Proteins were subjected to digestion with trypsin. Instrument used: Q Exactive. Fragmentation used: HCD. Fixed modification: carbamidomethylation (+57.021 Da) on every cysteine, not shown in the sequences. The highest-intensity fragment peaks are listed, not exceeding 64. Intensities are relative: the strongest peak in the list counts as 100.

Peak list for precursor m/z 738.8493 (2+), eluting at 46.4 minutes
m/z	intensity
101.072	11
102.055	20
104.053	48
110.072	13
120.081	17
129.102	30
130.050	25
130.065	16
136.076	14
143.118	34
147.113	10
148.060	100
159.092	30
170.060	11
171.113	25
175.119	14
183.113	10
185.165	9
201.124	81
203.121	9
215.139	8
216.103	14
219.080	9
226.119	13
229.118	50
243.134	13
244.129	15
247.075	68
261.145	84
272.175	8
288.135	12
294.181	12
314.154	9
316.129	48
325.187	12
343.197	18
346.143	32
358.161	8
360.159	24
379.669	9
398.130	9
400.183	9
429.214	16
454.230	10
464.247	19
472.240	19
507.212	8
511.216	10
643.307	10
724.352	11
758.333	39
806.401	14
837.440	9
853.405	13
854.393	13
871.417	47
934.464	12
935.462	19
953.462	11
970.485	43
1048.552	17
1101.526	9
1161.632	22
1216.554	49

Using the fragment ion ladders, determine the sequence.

The precursor's neutral mass is 1475.684 Da, given m/z 738.8493 and charge 2+.

y series, read from the C-terminus, starting from water plus a proton (19.018):
y1 148.060: +129.042 = E
y2 261.145: +113.085 = L/I
y4 507.212: +246.067 = a gap consistent with D + M
Final y -> MH+: 969.48 = a stretch of undetermined residues

The b series is read from the N-terminus and starts from a proton (1.007):
b2 244.129: +243.122 = a gap consistent with D + K, or R + S
b3 343.197: +99.068 = V
b4 472.240: +129.043 = E
b6 643.307: +171.067 = a gap consistent with G + N
b7 758.333: +115.026 = D
b8 871.417: +113.084 = L/I
b9 970.485: +99.068 = V
b10 1101.526: +131.041 = M
b11 1216.554: +115.028 = D
From the last b ion to the whole peptide (MH+ - H2O): 242.13 = a gap consistent with E + L/I, or K + N

These singly charged ions give only part of the sequence: [243.122]VE[171.067]DLVMDLE. Read L as L or I.

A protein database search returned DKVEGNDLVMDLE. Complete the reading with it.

DK weighs 243.122, for the gap of 243.122.
GN weighs 171.064, for the gap of 171.067.
Whole peptide: calculated 1475.681 Da, measured 1475.684.

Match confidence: firm, 99%
Fragment assignments: 102.06 Imm-E, 104.05 Imm-M, 130.05 y1-H2O, 148.06 y1, 201.12 VE-CO internal, 219.08 MD-CO internal, 226.12 b2-H2O, 229.12 VE internal, 243.13 y2-H2O, 244.13 b2, 247.08 MD internal, 261.15 y2, 325.19 b3-H2O, 343.20 b3, 346.14 VMD internal, 358.16 y3-H2O, 360.16 MDL internal, 379.67 b7^2+, 400.18 VEGN internal, 454.23 b4-H2O, 472.24 b4, 507.21 y4, 643.31 b6, 758.33 b7, 853.41 b8-H2O, 854.39 b8-NH3, 871.42 b8, 953.46 b9-NH3, 970.49 b9, 1101.53 b10, 1216.55 b11